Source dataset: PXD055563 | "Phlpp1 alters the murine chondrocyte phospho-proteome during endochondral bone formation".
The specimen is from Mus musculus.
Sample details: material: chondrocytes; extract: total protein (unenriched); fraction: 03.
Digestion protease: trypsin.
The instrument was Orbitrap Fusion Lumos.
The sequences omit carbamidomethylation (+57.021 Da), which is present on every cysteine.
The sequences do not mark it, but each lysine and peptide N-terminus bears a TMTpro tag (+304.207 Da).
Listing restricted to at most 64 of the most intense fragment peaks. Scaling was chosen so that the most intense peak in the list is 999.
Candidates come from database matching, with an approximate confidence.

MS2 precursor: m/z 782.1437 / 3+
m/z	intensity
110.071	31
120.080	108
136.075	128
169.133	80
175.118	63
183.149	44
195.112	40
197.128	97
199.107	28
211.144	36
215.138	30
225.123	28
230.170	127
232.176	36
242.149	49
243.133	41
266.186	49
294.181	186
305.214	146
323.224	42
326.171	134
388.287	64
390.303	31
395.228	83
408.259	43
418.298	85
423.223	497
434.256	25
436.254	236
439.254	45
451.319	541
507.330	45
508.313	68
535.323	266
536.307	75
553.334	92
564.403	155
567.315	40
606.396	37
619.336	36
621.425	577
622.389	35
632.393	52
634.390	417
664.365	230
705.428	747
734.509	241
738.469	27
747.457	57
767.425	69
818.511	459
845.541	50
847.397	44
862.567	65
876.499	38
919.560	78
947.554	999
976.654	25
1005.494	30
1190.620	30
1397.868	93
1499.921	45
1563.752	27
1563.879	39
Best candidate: MVVALEPPVELQLGLK
Assignment confidence: 0.99
PTMs: only the fixed ones; Molecular formula: C96[13C]14H188N20[15N]4O28S; Precursor error: -0.2 ppm; Explained intensity: 80%; Cleavages seen: 11 of 15; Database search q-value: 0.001; Protein: Nesprin-3 (Syne3, Q4FZC9); Location: 132-147; Organism: Mus musculus; Observed mass: 2343.409 Da
Peak labels: [(169.133, "internal-PV-CO"), (195.112, "internal-PP"), (197.128, "internal-PV"), (215.138, "internal-LE-CO"), (225.123, "internal-LE-H2O"), (242.149, "internal-LQ"), (243.133, "internal-LE"), (294.181, "internal-PPV"), (305.214, "cleaved tag"), (326.171, "internal-PVE"), (408.259, "a_1"), (423.223, "internal-EPPV"), (436.254, "b_1"), (439.254, "internal-PVEL"), (451.319, "y_1"), (507.330, "a_2"), (535.323, "b_2"), (536.307, "internal-PPVEL"), (564.403, "y_2"), (567.315, "internal-PVELQ"), (606.396, "a_3"), (621.425, "y_3"), (634.390, "b_3"), (664.365, "internal-PPVELQ"), (705.428, "b_4"), (734.509, "y_4"), (818.511, "b_5"), (845.541, "y_5-NH3"), (862.567, "y_5"), (919.560, "a_6"), (947.554, "b_6"), (1397.868, "y_10")]